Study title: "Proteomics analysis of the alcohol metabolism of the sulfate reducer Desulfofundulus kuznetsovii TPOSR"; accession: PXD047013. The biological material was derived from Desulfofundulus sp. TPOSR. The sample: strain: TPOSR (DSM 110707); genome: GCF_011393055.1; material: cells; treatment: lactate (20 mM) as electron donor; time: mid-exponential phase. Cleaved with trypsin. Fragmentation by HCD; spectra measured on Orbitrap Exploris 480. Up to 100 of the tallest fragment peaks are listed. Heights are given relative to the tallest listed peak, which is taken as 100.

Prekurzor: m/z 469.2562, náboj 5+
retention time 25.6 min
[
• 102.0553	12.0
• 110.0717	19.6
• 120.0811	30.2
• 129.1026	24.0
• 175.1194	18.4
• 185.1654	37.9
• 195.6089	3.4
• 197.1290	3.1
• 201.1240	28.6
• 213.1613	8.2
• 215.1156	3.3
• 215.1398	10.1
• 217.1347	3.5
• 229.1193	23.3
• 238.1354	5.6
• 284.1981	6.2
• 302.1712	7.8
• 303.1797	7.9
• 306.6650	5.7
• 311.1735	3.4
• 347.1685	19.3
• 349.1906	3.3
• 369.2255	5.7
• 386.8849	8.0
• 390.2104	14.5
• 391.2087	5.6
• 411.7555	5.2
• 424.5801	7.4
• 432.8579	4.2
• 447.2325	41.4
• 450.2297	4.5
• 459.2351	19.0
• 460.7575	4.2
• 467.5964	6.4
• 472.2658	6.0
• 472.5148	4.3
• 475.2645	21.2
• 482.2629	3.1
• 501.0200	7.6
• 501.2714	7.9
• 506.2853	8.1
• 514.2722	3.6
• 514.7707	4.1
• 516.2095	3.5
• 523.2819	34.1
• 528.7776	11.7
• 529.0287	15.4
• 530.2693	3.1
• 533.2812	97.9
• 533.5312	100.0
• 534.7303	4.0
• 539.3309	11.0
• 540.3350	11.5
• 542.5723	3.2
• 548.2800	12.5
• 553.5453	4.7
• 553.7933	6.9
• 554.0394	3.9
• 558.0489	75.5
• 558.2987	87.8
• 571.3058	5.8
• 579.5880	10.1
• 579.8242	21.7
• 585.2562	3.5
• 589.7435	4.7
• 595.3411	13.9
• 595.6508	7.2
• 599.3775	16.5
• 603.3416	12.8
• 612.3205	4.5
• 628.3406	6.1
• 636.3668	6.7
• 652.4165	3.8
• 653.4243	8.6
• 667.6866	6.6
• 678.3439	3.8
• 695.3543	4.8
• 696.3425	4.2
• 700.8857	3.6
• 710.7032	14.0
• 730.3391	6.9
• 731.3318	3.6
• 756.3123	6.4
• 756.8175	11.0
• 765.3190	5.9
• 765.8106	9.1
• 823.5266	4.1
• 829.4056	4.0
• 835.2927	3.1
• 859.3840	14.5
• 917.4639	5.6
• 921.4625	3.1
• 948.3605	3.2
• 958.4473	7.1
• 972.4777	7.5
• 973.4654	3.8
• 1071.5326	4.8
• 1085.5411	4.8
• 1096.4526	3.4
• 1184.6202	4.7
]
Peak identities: y1 +R = 175.1194, y3 +GD = 347.1685, y4 +K = 475.2645, y4++ = 238.1354, y5 +H = 612.3205, y5++ = 306.6650, y8 +GTF = 917.4639, y8++ = 459.2351, y9++ +K = 523.2819, y9+++ = 349.1906, y10++ +L = 579.8242, y10+++ = 386.8849, y11++ +L = 636.3668, y11+++ = 424.5801, y12++ +E = 700.8857, y12+++ = 467.5964, y17+++ = 667.6866, y18+++ +E = 710.7032, b2 +LV = 213.1613, b9 = 1071.5326, b10 +L = 1184.6202, y8-H2O++ = 450.2297, y9-H2O++ = 514.2722, y9-NH3++ = 514.7707, y10-NH3++ = 571.3058, a2 = 185.1654, imm E = 102.0553, imm H = 110.0717, imm F = 120.0811
Hits:
- LVEDRLSEELLKGTFHKGDR (99%)
Molecular formula: C102H168N30O33 | Calculated monoisotopic mass: 2341.2390 Da | Error: +2.4 ppm | Matched intensity: 28% | Bonds covered: 11 of 19 | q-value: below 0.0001 | From protein: ATP-dependent Clp protease ATP-binding subunit ClpC (SAMN02745219_02750, A0A1M6JZ95) | Observed mass: 2341.245 Da | Order not fixed by the main ion series: L1-V2, D4-E8, G13-F15, G18-D19
Apparently also in the isolation window: IGIIAVPPR [z=2] - b3 = 284.1981, y3 = 369.2255, y5 = 539.3309, y6 = 652.4165